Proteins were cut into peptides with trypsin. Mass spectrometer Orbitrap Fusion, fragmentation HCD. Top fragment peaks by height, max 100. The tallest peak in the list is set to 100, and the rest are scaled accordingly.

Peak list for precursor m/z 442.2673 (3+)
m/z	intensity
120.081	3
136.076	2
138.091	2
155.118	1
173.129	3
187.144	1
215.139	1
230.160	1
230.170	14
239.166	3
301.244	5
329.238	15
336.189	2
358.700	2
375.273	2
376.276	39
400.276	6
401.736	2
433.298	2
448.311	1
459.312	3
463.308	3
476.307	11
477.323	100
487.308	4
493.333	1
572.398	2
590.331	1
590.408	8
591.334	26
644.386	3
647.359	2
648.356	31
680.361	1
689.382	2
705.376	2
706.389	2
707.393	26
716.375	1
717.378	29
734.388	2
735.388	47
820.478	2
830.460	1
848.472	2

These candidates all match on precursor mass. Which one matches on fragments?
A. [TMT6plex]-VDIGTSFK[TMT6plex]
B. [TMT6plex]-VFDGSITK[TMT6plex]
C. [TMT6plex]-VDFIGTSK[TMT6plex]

B, peptide [TMT6plex]-VFDGSITK[TMT6plex].

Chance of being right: 99%
Assignments: 477.32 -> y2 | 735.39 -> b5 | 376.28 -> y1 | 648.36 -> b4 | 717.38 -> b5-H2O | 591.33 -> b3 | 707.39 -> a5 | 329.24 -> b1 | 230.17 -> tag ion | 476.31 -> b2 | 590.41 -> y3 | 301.24 -> a1 | 120.08 -> imm(F) | 459.31 -> y2-H2O | 239.17 -> y2^2 | 820.48 -> a6 | 572.40 -> y3-H2O | 848.47 -> b6 | 448.31 -> a2 | 215.14 -> int(IT) | 187.14 -> int(IT-CO) | 230.16 -> y2-H2O^2 | 830.46 -> b6-H2O